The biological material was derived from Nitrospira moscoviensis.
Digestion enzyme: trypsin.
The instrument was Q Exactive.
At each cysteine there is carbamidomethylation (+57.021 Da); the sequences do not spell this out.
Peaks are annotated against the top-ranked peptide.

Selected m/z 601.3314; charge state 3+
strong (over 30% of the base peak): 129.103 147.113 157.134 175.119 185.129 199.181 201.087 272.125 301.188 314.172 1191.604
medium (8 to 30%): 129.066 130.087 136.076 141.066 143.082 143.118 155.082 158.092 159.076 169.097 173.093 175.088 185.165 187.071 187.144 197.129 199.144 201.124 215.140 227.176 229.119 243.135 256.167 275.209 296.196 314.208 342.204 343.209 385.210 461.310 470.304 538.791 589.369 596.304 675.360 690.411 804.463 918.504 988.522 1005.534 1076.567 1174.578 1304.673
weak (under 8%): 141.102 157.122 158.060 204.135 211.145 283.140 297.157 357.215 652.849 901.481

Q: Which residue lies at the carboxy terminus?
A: Lysine (K).

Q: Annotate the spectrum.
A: y_1 +K = 147.11, y_2 +K = 275.21, y_4 +SV = 461.31, y_6 +GA = 589.37, y_7 +T = 690.41, y_8 +N = 804.46, y_9 +N = 918.50, y_10 +S = 1005.53, y_11 +A = 1076.57, y_11++ = 538.79, y_12 +D = 1191.60, y_12++ = 596.30, y_13++ +L = 652.85, b_2 +LA = 185.13, b_3 +A = 256.17, b_4 +E = 385.21, y_1-H2O = 129.10, y_1-NH3 = 130.09, y_9-NH3 = 901.48, y_12-NH3 = 1174.58, a_2 = 157.13, a_4 = 357.22, int GA = 129.07, int AS-H2O = 141.07, int AA = 143.08, int AS = 159.08, int AE-CO = 173.09, int DA = 187.07, int LL-CO = 199.18, int AE = 201.09, int LD-CO = 201.12, int EL-CO = 215.14, int LL = 227.18, int LD = 229.12, int EL = 243.14, int AAE = 272.13, int AEL = 314.17, int LLD = 342.20

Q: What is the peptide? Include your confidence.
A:
1) LAAELLDASNNTGASVKK (99%)

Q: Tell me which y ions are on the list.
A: y1, y2, y4, y6, y7, y8, y9, y10, y11, y12 and y13.

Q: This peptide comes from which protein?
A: Small ribosomal subunit protein uS7 (rpsG, A0A0K2G9L3), residues 120 to 137.

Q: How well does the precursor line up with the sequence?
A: From the calculated m/z, 601.3267, an error of +7.9 ppm follows.

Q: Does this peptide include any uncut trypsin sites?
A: 1 in total, after K17.